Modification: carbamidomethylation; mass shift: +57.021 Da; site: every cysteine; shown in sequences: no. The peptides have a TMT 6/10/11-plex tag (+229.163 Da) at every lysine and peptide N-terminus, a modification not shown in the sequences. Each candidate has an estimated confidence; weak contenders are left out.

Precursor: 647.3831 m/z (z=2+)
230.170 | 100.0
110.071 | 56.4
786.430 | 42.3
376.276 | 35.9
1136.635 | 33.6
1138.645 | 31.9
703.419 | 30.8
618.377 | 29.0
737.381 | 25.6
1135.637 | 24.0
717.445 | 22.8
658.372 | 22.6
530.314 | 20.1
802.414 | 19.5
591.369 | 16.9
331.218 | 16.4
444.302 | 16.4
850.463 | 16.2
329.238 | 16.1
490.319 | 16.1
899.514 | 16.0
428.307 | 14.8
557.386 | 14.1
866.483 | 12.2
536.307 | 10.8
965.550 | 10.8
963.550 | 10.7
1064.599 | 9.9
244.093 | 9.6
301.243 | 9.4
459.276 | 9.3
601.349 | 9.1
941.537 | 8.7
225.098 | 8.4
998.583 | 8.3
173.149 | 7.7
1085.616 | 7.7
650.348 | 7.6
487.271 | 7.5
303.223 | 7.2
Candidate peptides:
1) TLLSNCK	almost certain, 99%
Calculated monoisotopic mass: 1292.7528 Da
Matched intensity: 33%
Protein match: Leucine-rich PPR motif-containing protein, mitochondrial (Lrpprc, Q6PB66)
Residues: 1037-1043
Species: Mus musculus
Measured neutral mass: 1292.752 Da
Peak assignments: 230.170 tag ion | 376.276 y1 | 737.381 y4 | 331.218 b1 | 444.302 b2 | 850.463 y5 | 557.386 b3 | 536.307 y2 | 963.550 y6 | 650.348 y3 | 303.223 a1

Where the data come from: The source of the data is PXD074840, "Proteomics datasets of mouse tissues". The sample derives from Mus musculus. Recorded for this sample: strain: C57BL/6N; sex: male and female mixed in TMT set. Enzyme used for proteolysis: trypsin. Spectra from Orbitrap Exploris 240, fragmentation method HCD.